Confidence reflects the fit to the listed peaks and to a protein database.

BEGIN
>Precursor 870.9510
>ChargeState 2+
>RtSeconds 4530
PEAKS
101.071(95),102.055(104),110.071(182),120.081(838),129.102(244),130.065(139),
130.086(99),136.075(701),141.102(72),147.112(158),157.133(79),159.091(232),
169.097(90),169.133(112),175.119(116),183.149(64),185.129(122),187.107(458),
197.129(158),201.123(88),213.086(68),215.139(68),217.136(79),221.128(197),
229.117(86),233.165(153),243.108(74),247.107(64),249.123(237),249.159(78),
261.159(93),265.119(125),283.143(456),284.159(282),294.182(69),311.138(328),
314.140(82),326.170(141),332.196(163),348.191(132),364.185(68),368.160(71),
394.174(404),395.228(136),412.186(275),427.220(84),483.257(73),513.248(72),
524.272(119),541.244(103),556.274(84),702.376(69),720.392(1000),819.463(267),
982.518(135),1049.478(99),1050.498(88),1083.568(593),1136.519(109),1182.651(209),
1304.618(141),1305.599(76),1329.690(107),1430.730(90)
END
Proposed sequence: FYTFVTYVPVE(me)SFK
Confidence in the match: 50%
Annotated peaks: 120.081 [immonium F], 129.102 [y1-H2O], 130.086 [y1-NH3], 136.075 [immonium Y], 147.112 [y1], 169.133 [internal VP-CO], 197.129 [internal VP], 201.123 [internal VT], 221.128 [internal TF-CO], 247.107 [internal YT-H2O], 249.123 [internal TF], 265.119 [internal YT], 283.143 [a2], 294.182 [y2], 311.138 [b2], 348.191 [internal TFV], 364.185 [y3-NH3], 394.174 [b3-H2O], 412.186 [b3], 427.220 [internal PVE(me)S], 483.257 [y8-NH3^2], 524.272 [y4], 541.244 [b4-H2O], 702.376 [y6-H2O], 720.392 [y6], 819.463 [y7], 982.518 [y8], 1083.568 [y9], 1182.651 [y10], 1329.690 [y11], 1430.730 [y12]

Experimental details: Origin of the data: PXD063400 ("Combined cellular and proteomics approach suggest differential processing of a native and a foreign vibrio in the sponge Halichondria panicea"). Recorded for this sample: organism: Halichondria panicea; material: dissociated sponge cells. The peptides result from digestion with trypsin. Note that the data were acquired on Q Exactive Plus with HCD fragmentation.